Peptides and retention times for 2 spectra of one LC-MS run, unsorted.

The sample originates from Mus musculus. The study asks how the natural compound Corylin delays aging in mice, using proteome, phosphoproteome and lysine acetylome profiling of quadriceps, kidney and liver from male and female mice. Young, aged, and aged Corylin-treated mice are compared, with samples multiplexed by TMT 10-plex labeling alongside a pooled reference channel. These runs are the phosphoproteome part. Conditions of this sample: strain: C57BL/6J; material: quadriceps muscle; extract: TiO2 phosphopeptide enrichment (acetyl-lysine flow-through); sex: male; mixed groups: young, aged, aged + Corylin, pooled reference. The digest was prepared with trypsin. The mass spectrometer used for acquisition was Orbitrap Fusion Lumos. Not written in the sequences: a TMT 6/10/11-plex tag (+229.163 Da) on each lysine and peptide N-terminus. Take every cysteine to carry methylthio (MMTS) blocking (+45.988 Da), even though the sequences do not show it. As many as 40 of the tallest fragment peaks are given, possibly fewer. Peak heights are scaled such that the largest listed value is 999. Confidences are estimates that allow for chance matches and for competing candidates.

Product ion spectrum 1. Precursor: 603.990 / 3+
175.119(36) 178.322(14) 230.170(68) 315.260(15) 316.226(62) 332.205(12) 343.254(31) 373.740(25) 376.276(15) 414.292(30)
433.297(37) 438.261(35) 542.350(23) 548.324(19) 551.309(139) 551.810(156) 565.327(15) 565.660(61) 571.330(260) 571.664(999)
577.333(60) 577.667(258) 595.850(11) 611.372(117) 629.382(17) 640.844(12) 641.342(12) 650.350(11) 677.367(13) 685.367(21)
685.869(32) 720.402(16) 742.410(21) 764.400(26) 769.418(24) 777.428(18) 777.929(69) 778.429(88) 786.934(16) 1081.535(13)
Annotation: 175.119 [y1 +R], 316.226 [y3²⁺ +KV], 373.740 [y4²⁺ +D], 438.261 [y5²⁺ +E], 551.309 [y7²⁺ +PE], 343.254 [b1 +L], 414.292 [b2 +A], 542.350 [b3 +Q], 685.367 [y10-H3PO4²⁺], 611.372 [b4-H3PO4], 1081.535 [b8-H3PO4], 315.260 [a1], 571.330 [precursor-H3PO4³⁺], 230.170 [tag ion], 551.810 [y7²⁺ isotope], 685.869 [y10-H3PO4²⁺ isotope]
Proposed sequence: LAQS[+79.9663]PEEDKVR (0.99)
Elution time: 33.3 minutes

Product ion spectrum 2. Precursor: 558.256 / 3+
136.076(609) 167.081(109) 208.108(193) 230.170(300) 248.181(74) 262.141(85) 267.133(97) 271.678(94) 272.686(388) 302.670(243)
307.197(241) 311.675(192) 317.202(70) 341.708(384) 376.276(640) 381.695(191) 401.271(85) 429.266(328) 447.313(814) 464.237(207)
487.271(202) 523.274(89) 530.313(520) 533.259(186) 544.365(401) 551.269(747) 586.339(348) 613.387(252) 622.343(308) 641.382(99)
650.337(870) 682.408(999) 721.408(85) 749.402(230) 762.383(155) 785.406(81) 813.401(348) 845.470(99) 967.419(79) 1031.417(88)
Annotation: 376.276 [y1 +K], 447.313 [y2 +A], 544.365 [y3 +P], 272.686 [y3²⁺], 317.202 [b1 +S], 464.237 [b2 +M[+15.9949]], 551.269 [b3 +S], 650.337 [b4 +V], 813.401 [b5 +Y], 613.387 [y4-H3PO4], 307.197 [y4-H3PO4²⁺], 762.383 [y5-H3PO4], 381.695 [y5-H3PO4²⁺], 487.271 [b3-CH4SO], 533.259 [b3-H2O], 586.339 [b4-CH4SO], 749.402 [b5-CH4SO], 1031.417 [b7-H3PO4], 523.274 [a3], 622.343 [a4], 785.406 [a5], 136.076 [immonium Y], 230.170 [tag ion]
Proposed sequence: SM[+15.9949]SVYCS[+79.9663]PAK (0.99)
Elution time: 42.1 minutes